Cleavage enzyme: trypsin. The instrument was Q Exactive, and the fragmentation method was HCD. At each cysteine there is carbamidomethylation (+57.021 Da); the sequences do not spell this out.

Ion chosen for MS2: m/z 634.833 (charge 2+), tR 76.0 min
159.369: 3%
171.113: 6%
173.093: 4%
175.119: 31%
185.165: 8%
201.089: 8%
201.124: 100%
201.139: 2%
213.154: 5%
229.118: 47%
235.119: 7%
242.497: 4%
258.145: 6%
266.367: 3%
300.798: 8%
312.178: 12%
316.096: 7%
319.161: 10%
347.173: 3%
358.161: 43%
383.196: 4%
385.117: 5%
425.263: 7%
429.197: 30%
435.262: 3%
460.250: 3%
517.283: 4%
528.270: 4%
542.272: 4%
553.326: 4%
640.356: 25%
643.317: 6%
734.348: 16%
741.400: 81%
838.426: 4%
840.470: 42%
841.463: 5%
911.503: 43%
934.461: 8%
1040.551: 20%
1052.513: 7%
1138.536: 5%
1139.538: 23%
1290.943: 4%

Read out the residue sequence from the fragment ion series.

Since the precursor at m/z 634.833 has charge 2+, its neutral mass is 1267.651 Da.

Reading from the C-terminal end, the y series starts at water plus a proton (19.018):
y1 175.119: +156.101 = R
y2 312.178: +137.059 = H
y3 425.263: +113.085 = L/I
y4 553.326: +128.063 = Q
y5 640.356: +87.030 = S
y6 741.400: +101.044 = T
y7 840.470: +99.070 = V
y8 911.503: +71.033 = A
y9 1040.551: +129.048 = E
Delta (MH+ - last y): 228.11 = possibly D + L/I, or E + V, or M + P

From the N-terminus, the b series, with one proton (1.007) as its origin:
b2 229.118: +228.111 = possibly D + L/I, or E + V, or M + P
b3 358.161: +129.043 = E
b4 429.197: +71.036 = A
b5 528.270: +99.073 = V

From these steps alone: <gap 228.111>EAVTSQLHR. L stands for leucine or isoleucine, which have the same mass.

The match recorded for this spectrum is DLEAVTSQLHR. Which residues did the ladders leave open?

- DL: calculated 228.111, observed 228.111
The peptide's calculated mass is 1267.652 Da.

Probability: 99%
Marked peaks:
y1	175.119
y2	312.178
y3	425.263
y4	553.326
y5	640.356
y6	741.400
y7	840.470
y8	911.503
y9	1040.551
b2	229.118
b3	358.161
b4	429.197
b5	528.270
a2	201.124
AV internal	171.113
EA-CO internal	173.093
EA internal	201.089